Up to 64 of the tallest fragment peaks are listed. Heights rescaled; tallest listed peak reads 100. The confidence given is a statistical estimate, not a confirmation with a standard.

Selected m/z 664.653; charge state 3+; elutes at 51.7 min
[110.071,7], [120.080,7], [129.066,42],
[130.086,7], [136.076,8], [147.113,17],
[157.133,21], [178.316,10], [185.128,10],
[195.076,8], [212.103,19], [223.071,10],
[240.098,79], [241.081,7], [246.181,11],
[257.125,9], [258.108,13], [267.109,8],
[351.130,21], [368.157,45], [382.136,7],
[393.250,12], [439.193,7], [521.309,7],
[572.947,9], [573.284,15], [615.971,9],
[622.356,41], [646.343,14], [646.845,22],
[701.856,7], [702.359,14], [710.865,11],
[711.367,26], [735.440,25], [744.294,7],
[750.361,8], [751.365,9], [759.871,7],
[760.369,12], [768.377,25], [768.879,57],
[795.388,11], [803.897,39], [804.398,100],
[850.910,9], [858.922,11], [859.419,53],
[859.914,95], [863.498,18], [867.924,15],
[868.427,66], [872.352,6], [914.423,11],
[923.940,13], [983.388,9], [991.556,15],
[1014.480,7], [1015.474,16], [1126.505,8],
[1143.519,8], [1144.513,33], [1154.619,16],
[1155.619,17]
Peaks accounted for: y1 +K at 147.11, y2 +V at 246.18, y3 +F at 393.25, y4 +Q at 521.31, y5 +T at 622.36, y6 +I at 735.44, y7 +Q at 863.50, y8 +Q at 991.56, y9 +Y at 1154.62, y10²⁺ +H at 646.34, y11²⁺ +E at 710.87, y12²⁺ +D at 768.38, y13²⁺ +A at 803.90, y14²⁺ +Q at 867.92, b2 +EQ at 258.11, y1-NH3 at 130.09, y11-H2O²⁺ at 701.86, y12-NH3²⁺ at 759.87, y13-NH3²⁺ at 795.39, y14-H2O²⁺ at 858.92, y14-NH3²⁺ at 859.42, b2-H2O at 240.10, b2-NH3 at 241.08, b3-H2O at 368.16, b4-H2O at 439.19, b8-H2O at 983.39, b15-H2O²⁺ at 914.42, int. QQ at 257.13, int. EH at 267.11, int. DEH at 382.14, immonium H at 110.07, immonium F at 120.08, immonium Y at 136.08, y10²⁺+i at 646.85, y12-NH3²⁺+i at 760.37, y14-NH3²⁺+i at 859.91, y9+i at 1155.62
Candidate: EQQADEHYQQITQFVK, probability 99%
Bond coverage: 14 of 15; Precursor neutral mass: 1990.937 Da; Order not shown by the fragments: E1-Q2

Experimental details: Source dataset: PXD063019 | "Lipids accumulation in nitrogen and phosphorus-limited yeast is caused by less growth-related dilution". Species listed for the study: Yarrowia lipolytica and Rhodotorula toruloides. Experimental condition: strain: IFO0880; material: cells; method: label-free data-dependent acquisition, Orbitrap Fusion Lumos. Protein cleavage by trypsin. Fragmentation | HCD.